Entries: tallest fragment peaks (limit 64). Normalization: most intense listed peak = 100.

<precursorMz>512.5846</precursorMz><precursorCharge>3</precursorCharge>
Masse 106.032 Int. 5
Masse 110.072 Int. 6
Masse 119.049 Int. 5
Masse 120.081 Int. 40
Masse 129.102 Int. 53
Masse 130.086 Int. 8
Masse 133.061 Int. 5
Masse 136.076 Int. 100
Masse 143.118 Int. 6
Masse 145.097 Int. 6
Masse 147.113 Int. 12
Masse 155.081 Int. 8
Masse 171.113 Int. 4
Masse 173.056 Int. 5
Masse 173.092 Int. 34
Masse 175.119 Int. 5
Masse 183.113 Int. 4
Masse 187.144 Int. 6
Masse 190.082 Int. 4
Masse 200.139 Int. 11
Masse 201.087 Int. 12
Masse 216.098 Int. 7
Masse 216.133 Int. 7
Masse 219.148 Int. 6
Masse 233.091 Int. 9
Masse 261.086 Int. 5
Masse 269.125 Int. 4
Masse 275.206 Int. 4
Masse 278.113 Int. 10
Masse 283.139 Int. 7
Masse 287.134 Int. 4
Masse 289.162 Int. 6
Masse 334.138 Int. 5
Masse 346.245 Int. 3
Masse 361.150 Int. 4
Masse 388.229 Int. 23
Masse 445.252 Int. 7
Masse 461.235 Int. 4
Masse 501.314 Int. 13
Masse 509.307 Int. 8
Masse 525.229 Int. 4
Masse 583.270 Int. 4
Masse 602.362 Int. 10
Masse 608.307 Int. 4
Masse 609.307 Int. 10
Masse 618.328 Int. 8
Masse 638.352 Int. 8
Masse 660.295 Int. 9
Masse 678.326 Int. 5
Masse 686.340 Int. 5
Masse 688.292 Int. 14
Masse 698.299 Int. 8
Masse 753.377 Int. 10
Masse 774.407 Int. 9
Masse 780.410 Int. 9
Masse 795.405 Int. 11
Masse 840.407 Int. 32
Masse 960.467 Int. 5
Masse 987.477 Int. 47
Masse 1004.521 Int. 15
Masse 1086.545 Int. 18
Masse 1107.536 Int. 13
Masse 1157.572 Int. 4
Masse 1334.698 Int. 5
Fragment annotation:
120.081 immonium F
129.102 y_1-H2O+
130.086 y_1-NH3+
136.076 immonium Y
143.118 internal AV-CO
145.097 internal TA-CO
147.113 y_1+
155.081 internal TA-H2O
171.113 internal AV
173.092 internal TA
200.139 internal AK
216.098 internal NT
261.086 b_2-NH3+
269.125 internal NTA-H2O
275.206 y_2+
278.113 b_2+
287.134 internal NTA
346.245 y_3+
361.150 b_3-H2O+
509.307 y_4+
638.352 y_5+
678.326 b_6-H2O+
753.377 y_6+
840.407 y_7+
987.477 y_8+
1086.545 y_9+
1157.572 y_10+
Proposed peptide: YNTAVFSDEYAKK
Estimated confidence: confident, 99%
Elemental formula: C70H102N16O23 | Error: +1.0 ppm | Explained intensity: 61% | Backbone bonds with an ion: 11 of 12 | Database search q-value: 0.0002 | Neutral mass: 1534.732 Da | Stretches of unproven order: Y1-N2

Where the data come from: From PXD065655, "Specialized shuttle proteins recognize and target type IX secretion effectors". The biological source of the sample is Flavobacterium johnsoniae. Sample details: strain: CJ1827 (streptomycin-resistant derivative of ATCC 17061); material: cell lysate; medium: Casitone Yeast Extract (CYE); extract: anti-GFP co-immunoprecipitation after DSSO cross-linking. Protease: trypsin. Instrument | Q Exactive Plus. Processing: isotope clusters collapsed and converted to charge 1; other peaks left as measured.